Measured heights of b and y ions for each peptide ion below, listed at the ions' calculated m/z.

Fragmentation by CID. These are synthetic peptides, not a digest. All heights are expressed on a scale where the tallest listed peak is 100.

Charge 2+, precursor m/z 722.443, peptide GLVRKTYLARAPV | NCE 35
mz 215.14, RelativeIntensity 5, assignment y2
mz 270.18, RelativeIntensity 2, assignment b3
mz 286.18, RelativeIntensity 3, assignment y3
mz 409.75, RelativeIntensity 2, assignment b7²⁺
mz 426.28, RelativeIntensity 12, assignment b4
mz 442.28, RelativeIntensity 5, assignment y4
mz 501.81, RelativeIntensity 5, assignment b9²⁺
mz 509.81, RelativeIntensity 2, assignment y9²⁺
mz 513.31, RelativeIntensity 9, assignment y5
mz 554.38, RelativeIntensity 5, assignment b5
mz 579.86, RelativeIntensity 100, assignment b10²⁺
mz 587.86, RelativeIntensity 6, assignment y10²⁺
mz 615.38, RelativeIntensity 29, assignment b11²⁺
mz 626.40, RelativeIntensity 12, assignment y6
mz 637.39, RelativeIntensity 6, assignment y11²⁺
mz 655.42, RelativeIntensity 9, assignment b6
mz 663.90, RelativeIntensity 9, assignment b12²⁺
mz 789.46, RelativeIntensity 14, assignment y7
mz 818.49, RelativeIntensity 3, assignment b7
mz 890.51, RelativeIntensity 28, assignment y8
mz 931.57, RelativeIntensity 9, assignment b8
mz 1002.61, RelativeIntensity 8, assignment b9
mz 1018.60, RelativeIntensity 37, assignment y9
mz 1158.71, RelativeIntensity 3, assignment b10

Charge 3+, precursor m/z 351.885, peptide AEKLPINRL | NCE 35
mz 201.09, RelativeIntensity 12, assignment b2
mz 270.16, RelativeIntensity 9, assignment b5²⁺
mz 288.20, RelativeIntensity 1, assignment y2
mz 306.70, RelativeIntensity 14, assignment y5²⁺
mz 326.71, RelativeIntensity 6, assignment b6²⁺
mz 329.18, RelativeIntensity 2, assignment b3
mz 363.24, RelativeIntensity 3, assignment y6²⁺
mz 402.25, RelativeIntensity 56, assignment y3
mz 427.28, RelativeIntensity 100, assignment y7²⁺
mz 442.27, RelativeIntensity 8, assignment b4
mz 461.78, RelativeIntensity 3, assignment b8²⁺
mz 491.81, RelativeIntensity 31, assignment y8²⁺
mz 515.33, RelativeIntensity 6, assignment y4
mz 539.32, RelativeIntensity 15, assignment b5
mz 612.38, RelativeIntensity 7, assignment y5
mz 725.47, RelativeIntensity 2, assignment y6

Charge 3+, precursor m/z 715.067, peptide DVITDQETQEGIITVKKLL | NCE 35
mz 215.10, RelativeIntensity 4, assignment b2
mz 328.19, RelativeIntensity 7, assignment b3
mz 429.23, RelativeIntensity 4, assignment b4
mz 600.44, RelativeIntensity 1, assignment y5
mz 621.40, RelativeIntensity 1, assignment y11²⁺
mz 672.32, RelativeIntensity 8, assignment b6
mz 736.44, RelativeIntensity 6, assignment y13²⁺
mz 800.47, RelativeIntensity 18, assignment y14²⁺
mz 801.36, RelativeIntensity 6, assignment b7
mz 857.98, RelativeIntensity 50, assignment y15²⁺
mz 908.51, RelativeIntensity 89, assignment y16²⁺
mz 965.05, RelativeIntensity 100, assignment y17²⁺
mz 1006.55, RelativeIntensity 1, assignment b18²⁺

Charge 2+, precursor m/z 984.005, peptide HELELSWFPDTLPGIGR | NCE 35
mz 380.19, RelativeIntensity 3, assignment b3
mz 402.25, RelativeIntensity 1, assignment y4
mz 499.30, RelativeIntensity 40, assignment y5
mz 509.24, RelativeIntensity 12, assignment b4
mz 612.38, RelativeIntensity 8, assignment y6
mz 622.32, RelativeIntensity 17, assignment b5
mz 673.35, RelativeIntensity 1, assignment y12²⁺
mz 709.35, RelativeIntensity 13, assignment b6
mz 713.43, RelativeIntensity 30, assignment y7
mz 783.39, RelativeIntensity 2, assignment b13²⁺
mz 811.90, RelativeIntensity 2, assignment b14²⁺
mz 828.46, RelativeIntensity 5, assignment y8
mz 850.95, RelativeIntensity 2, assignment y15²⁺
mz 868.44, RelativeIntensity 3, assignment b15²⁺
mz 895.43, RelativeIntensity 28, assignment b7
mz 896.95, RelativeIntensity 19, assignment b16²⁺
mz 915.48, RelativeIntensity 1, assignment y16²⁺
mz 925.51, RelativeIntensity 100, assignment y9
mz 1042.50, RelativeIntensity 58, assignment b8
mz 1072.58, RelativeIntensity 59, assignment y10
mz 1139.55, RelativeIntensity 2, assignment b9
mz 1254.58, RelativeIntensity 11, assignment b10
mz 1258.66, RelativeIntensity 26, assignment y11
mz 1345.69, RelativeIntensity 33, assignment y12
mz 1355.63, RelativeIntensity 4, assignment b11
mz 1458.77, RelativeIntensity 12, assignment y13
mz 1468.71, RelativeIntensity 25, assignment b12
mz 1587.82, RelativeIntensity 6, assignment y14
mz 1700.90, RelativeIntensity 11, assignment y15
mz 1735.87, RelativeIntensity 4, assignment b15

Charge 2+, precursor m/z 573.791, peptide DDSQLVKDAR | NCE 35
mz 175.12, RelativeIntensity 2, assignment y1
mz 231.06, RelativeIntensity 2, assignment b2
mz 246.16, RelativeIntensity 80, assignment y2
mz 318.09, RelativeIntensity 1, assignment b3
mz 351.22, RelativeIntensity 1, assignment y6²⁺
mz 361.18, RelativeIntensity 8, assignment y3
mz 415.25, RelativeIntensity 3, assignment y7²⁺
mz 446.15, RelativeIntensity 4, assignment b4
mz 451.22, RelativeIntensity 2, assignment b8²⁺
mz 458.76, RelativeIntensity 51, assignment y8²⁺
mz 486.74, RelativeIntensity 5, assignment b9²⁺
mz 489.28, RelativeIntensity 17, assignment y4
mz 516.28, RelativeIntensity 26, assignment y9²⁺
mz 559.24, RelativeIntensity 16, assignment b5
mz 588.35, RelativeIntensity 17, assignment y5
mz 658.30, RelativeIntensity 7, assignment b6
mz 701.43, RelativeIntensity 16, assignment y6
mz 786.40, RelativeIntensity 21, assignment b7
mz 829.49, RelativeIntensity 3, assignment y7
mz 901.43, RelativeIntensity 100, assignment b8
mz 916.52, RelativeIntensity 1, assignment y8
mz 972.46, RelativeIntensity 2, assignment b9

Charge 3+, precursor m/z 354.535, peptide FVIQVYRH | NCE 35
mz 156.08, RelativeIntensity 2, assignment y1
mz 247.14, RelativeIntensity 11, assignment b2
mz 408.23, RelativeIntensity 100, assignment y6²⁺
mz 457.76, RelativeIntensity 16, assignment y7²⁺
mz 475.24, RelativeIntensity 4, assignment y3
mz 574.31, RelativeIntensity 7, assignment y4

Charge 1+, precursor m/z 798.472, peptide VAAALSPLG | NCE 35
mz 286.18, RelativeIntensity 5, assignment y3
mz 373.21, RelativeIntensity 10, assignment y4
mz 426.27, RelativeIntensity 10, assignment b5
mz 486.29, RelativeIntensity 4, assignment y5
mz 513.30, RelativeIntensity 23, assignment b6
mz 557.33, RelativeIntensity 5, assignment y6
mz 610.36, RelativeIntensity 18, assignment b7
mz 628.37, RelativeIntensity 28, assignment y7
mz 699.40, RelativeIntensity 5, assignment y8
mz 723.44, RelativeIntensity 100, assignment b8

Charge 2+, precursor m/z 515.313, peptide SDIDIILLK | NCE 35
mz 147.11, RelativeIntensity 2, assignment y1
mz 203.07, RelativeIntensity 28, assignment b2
mz 260.20, RelativeIntensity 11, assignment y2
mz 316.15, RelativeIntensity 16, assignment b3
mz 373.28, RelativeIntensity 23, assignment y3
mz 414.28, RelativeIntensity 35, assignment y7²⁺
mz 431.18, RelativeIntensity 16, assignment b4
mz 471.80, RelativeIntensity 3, assignment y8²⁺
mz 486.36, RelativeIntensity 39, assignment y4
mz 544.26, RelativeIntensity 17, assignment b5
mz 599.45, RelativeIntensity 29, assignment y5
mz 657.35, RelativeIntensity 13, assignment b6
mz 714.48, RelativeIntensity 100, assignment y6
mz 770.43, RelativeIntensity 12, assignment b7
mz 827.56, RelativeIntensity 85, assignment y7
mz 883.51, RelativeIntensity 13, assignment b8
mz 942.59, RelativeIntensity 2, assignment y8

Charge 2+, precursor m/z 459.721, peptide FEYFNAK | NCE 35
mz 277.12, RelativeIntensity 47, assignment b2
mz 332.19, RelativeIntensity 2, assignment y3
mz 440.18, RelativeIntensity 5, assignment b3
mz 479.26, RelativeIntensity 12, assignment y4
mz 642.32, RelativeIntensity 100, assignment y5
mz 771.37, RelativeIntensity 7, assignment y6
mz 772.33, RelativeIntensity 3, assignment b6